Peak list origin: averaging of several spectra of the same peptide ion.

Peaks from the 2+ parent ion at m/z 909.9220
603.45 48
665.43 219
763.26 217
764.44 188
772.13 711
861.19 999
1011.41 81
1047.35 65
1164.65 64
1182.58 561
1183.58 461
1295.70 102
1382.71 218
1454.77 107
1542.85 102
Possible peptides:
1) YLC(+57.02)SLSDSEVYHFAK [0.99]
Mods: carbamidomethylation on C3
Theoretical neutral mass: 1817.8294 Da
Explained intensity: 66%
Bonds covered: 7 of 14
Species: Plasmodium falciparum
Order not shown by the fragments: Y1-L2, S6-E9, Y11-H12, F13-K15
Fragment annotation:
603.45 48 ?
665.43 219 y5
763.26 217 ?
764.44 188 y6
772.13 711 y13++
861.19 999 ?
1011.41 81 ?
1047.35 65 ?
1164.65 64 y10-H2O
1182.58 561 y10
1183.58 461 y10 isotope
1295.70 102 y11
1382.71 218 y12
1454.77 107 b12
1542.85 102 y13

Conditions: The sample was taken from Plasmodium falciparum. The data were collected using CID fragmentation. Fragment m/z values are accurate only to about 0.5.